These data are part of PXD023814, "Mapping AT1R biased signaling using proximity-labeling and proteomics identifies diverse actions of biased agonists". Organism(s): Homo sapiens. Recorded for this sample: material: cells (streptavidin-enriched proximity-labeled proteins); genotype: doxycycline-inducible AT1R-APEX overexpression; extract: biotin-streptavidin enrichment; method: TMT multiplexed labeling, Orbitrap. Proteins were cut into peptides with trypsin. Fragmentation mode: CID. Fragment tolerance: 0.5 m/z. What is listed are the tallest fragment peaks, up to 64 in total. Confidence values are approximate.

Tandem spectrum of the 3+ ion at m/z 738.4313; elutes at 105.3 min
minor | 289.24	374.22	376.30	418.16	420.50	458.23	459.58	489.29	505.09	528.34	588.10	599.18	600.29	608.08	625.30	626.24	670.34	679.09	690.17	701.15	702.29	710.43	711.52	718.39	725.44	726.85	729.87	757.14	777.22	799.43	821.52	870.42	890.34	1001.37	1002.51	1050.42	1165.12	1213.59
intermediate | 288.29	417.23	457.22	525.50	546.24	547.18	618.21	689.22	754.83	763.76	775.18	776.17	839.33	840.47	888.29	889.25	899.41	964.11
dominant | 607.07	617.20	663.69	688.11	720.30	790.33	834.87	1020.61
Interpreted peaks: y(2) +IR at 288.29; y(3) +E at 417.23; y(4) +E at 546.24; y(5) +A at 617.20; y(7) +SA at 775.18; y(8) +L at 888.29; y(9) +L at 1001.37; b(2) +(tmt)-QV at 457.22; b(4) +PA at 625.30; b(6) +LT at 839.33; b(8) 2+ +PL at 525.50; b(9) 2+ +Y at 607.07; b(10) 2+ +L at 663.69; b(12) 2+ +LS at 763.76; b(14) 2+ +AA at 834.87; b(15) 2+ +E at 899.41; y(5)-H2O at 599.18; y(6) or y(12) 2+ at 688.11; b(11) 2+ or b(5)-H2O at 720.30; b(12)-H2O 2+ or b(12)-NH3 2+ at 754.83; y(3) iso1 at 418.16; b(2) iso1 at 458.23; y(4) iso1 at 547.18; y(5) iso1 at 618.21
Best match: (tmt)-QVPALTPLYLLSAAEEIR
Conf.: near certain, 99%
Molecular formula: C99[13C]4H170N23[15N]O29
Calculated monoisotopic mass: 2212.2670 Da
Explained intensity: 67%
Cleavages seen: 12 of 17
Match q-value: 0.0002
Source protein: Biotin--protein ligase (HLCS, P50747)
Location: 379-396
Taxon: Homo sapiens
Precursor neutral mass: 2212.272 Da
Residues the ladder does not order: Q1-V2, P3-A4, L5-T6, P7-L8, I17-R18